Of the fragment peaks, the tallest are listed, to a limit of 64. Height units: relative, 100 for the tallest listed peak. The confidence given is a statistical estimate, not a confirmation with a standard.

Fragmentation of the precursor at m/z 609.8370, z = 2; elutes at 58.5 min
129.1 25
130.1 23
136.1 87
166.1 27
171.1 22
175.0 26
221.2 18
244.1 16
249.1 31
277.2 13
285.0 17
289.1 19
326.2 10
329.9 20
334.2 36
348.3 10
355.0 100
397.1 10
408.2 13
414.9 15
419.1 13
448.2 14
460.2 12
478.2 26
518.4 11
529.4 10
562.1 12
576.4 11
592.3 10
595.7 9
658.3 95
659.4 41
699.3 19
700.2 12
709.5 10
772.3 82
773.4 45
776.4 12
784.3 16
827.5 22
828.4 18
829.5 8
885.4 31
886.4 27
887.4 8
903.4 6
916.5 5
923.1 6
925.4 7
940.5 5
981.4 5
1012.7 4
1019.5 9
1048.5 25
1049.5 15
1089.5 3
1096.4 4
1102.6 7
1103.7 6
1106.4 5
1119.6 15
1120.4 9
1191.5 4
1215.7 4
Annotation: 136.1 imm Y; 171.1 b2; 175.0 y1; 329.9 y6++; 334.2 b3; 448.2 y4; 658.3 y6; 659.4 y6 isotope; 772.3 y7; 773.4 y7 isotope; 885.4 y8; 1048.5 y9; 1049.5 y9 isotope; 1102.6 y10-NH3; 1103.7 y10-NH3 isotope; 1119.6 y10; 1120.4 y10 isotope
Proposed peptides:
1. VAYINPIAMAR, 0.99
Error: +0.3 ppm; Protein match: Protein FAM133 isoform X1 (fam133b.S, A0A1L8FR23); Measured neutral mass: 1217.659 Da; Residues the ladder does not order: P6-I7, A8-A10

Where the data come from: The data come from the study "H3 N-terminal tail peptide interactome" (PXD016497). Sample from Xenopus laevis. Experimental condition: material: egg extract; extract: biotinylated H3.3 N-terminal tail peptide pull-down, streptavidin beads. Protease for the digest: trypsin. Spectra were recorded on Orbitrap Fusion using HCD fragmentation. Low-resolution MS/MS; allow 0.5 m/z on fragment masses.